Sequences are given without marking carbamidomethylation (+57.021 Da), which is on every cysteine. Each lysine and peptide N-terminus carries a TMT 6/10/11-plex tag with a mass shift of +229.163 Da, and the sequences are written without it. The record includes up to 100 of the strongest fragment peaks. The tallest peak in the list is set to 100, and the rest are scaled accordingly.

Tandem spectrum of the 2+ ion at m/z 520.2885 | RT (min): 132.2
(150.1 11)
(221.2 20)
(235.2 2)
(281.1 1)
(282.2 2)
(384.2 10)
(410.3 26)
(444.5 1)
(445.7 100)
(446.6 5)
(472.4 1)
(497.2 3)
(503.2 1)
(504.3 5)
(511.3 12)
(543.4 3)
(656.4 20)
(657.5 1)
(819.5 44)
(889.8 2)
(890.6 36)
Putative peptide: ELALYAM
Est. probability: 99%
Mass error: +0.2 ppm
Cleavages seen: 5 of 6
Organism: Paratrimastix pyriformis
Precursor neutral mass: 1038.562 Da
Specificity: one end was not made by the enzyme
Peak annotations: {"819.5": "b5", "890.6": "b6", "656.4": "b4", "221.2": "y2", "511.3": "prec-H2O++", "150.1": "y1", "384.2": "y3", "543.4": "b3", "497.2": "y4", "657.5": "b4 M+1", "472.4": "b2"}

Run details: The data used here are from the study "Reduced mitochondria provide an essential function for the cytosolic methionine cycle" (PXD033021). Taxon: Paratrimastix pyriformis. Sample conditions: material: cells; tmt channels: differential centrifugation subcellular fractions (LOPIT). The protease used was trypsin. Spectra from Orbitrap Fusion, fragmentation method CID. The fragment scans are low resolution (about ±0.5 m/z).